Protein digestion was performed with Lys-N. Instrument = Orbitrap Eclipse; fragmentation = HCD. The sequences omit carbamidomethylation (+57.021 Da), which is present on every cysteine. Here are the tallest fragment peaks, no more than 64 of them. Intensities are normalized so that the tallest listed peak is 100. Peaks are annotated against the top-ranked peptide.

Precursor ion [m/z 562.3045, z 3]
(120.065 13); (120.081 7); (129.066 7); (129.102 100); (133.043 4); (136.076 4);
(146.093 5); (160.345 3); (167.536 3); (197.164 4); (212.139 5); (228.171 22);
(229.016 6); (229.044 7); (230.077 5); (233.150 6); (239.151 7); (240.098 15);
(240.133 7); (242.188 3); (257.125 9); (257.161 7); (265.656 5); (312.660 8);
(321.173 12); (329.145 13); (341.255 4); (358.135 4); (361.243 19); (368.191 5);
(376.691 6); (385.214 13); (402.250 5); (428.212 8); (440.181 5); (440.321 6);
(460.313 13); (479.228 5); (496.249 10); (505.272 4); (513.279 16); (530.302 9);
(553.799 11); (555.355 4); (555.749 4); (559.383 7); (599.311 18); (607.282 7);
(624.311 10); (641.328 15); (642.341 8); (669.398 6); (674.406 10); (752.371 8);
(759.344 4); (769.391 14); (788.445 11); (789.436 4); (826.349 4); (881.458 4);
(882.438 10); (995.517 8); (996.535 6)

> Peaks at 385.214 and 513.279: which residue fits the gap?
The step is 128.065; glutamine (Q) has residue mass 128.059 and matches it.

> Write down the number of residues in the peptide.
The peptide is 14 residues long.

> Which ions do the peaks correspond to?
120.065 → y(1)
233.150 → y(2)
361.243 → y(3)
460.313 → y(4)
559.383 → y(5)
674.406 → y(6)
788.445 → y(7)
257.161 → b(2)
385.214 → b(3)
513.279 → b(4)
641.328 → b(5)
321.173 → b(5)^2+
769.391 → b(6)
642.341 → y(11)-NH3^2+
239.151 → b(2)-H2O
240.133 → b(2)-NH3
120.081 → b(2)-H2O^2+
368.191 → b(3)-NH3
496.249 → b(4)-NH3
624.311 → b(5)-NH3
312.660 → b(5)-NH3^2+
752.371 → b(6)-NH3
376.691 → b(6)-NH3^2+
329.145 → internal NDV
341.255 → internal VKL
358.135 → internal QND
428.212 → internal NDVV
440.321 → internal VVKL

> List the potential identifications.
KQQQQQQNDVVKLT, probability 99%

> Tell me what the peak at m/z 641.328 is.
The ion b(5) accounts for m/z 641.328: the first 5 residues (KQQQQ), charge 1+.